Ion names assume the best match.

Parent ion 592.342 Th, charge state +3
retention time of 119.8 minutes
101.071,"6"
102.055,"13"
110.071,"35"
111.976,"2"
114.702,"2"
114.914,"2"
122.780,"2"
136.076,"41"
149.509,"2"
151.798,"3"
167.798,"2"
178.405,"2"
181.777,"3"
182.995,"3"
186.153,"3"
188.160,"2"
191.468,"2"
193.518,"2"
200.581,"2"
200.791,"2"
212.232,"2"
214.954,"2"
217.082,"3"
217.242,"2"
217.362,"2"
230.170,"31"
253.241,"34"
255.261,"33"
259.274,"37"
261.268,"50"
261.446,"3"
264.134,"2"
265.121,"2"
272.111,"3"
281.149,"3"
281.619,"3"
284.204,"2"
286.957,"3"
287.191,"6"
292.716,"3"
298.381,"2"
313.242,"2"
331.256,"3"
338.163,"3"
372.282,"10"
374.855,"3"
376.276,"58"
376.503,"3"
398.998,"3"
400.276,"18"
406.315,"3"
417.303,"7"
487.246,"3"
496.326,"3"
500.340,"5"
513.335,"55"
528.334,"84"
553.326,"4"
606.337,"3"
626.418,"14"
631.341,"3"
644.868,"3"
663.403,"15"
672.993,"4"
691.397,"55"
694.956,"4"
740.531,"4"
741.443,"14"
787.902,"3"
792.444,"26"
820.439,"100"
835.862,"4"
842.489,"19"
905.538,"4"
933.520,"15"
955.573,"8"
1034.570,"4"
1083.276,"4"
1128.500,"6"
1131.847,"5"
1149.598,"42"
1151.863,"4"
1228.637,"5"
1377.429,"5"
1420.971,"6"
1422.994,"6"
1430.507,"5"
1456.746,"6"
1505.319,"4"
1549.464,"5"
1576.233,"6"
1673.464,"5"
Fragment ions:
* 376.28 = y1 +K[TMT6plex]
* 513.34 = y2 +H
* 626.42 = y3 +L
* 741.44 = y4 +D
* 842.49 = y5 +T
* 955.57 = y6 +I
* 287.19 = b1 +[TMT6plex]-G
* 400.28 = b2 +L
* 528.33 = b3 +Q
* 691.40 = b4 +Y
* 820.44 = b5 +E
* 933.52 = b6 +I
* 1034.57 = b7 +T
* 1149.60 = b8 +D
* 372.28 = a2
* 500.34 = a3
* 663.40 = a4
* 792.44 = a5
* 217.08 = int TD
* 101.07 = imm. Q
* 102.06 = imm. E
* 110.07 = imm. H
* 136.08 = imm. Y
* 230.17 = intact tag
Rank 1: [TMT6plex]-GLQYEITDLHK[TMT6plex] (confidence 99%)
Modified residues: a TMT 6/10/11-plex tag on the N-terminus and a TMT 6/10/11-plex tag on K11
Share of listed intensity explained: 65%
Bonds covered: 10 of 10
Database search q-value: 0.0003
Organism: Mytilus galloprovincialis
Order taken from the database: none

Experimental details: Biological source: Mytilus galloprovincialis. Conditions of this sample: run type: fraction series; material: gills; mixed conditions: control, solvent control (acetone) and TDCPP 10 µg/L at 7 and 28 days; extract: high pH reversed-phase peptide fraction; fraction: fraction 4. Peptides were produced with trypsin as the protease. Acquired on LTQ Orbitrap Elite.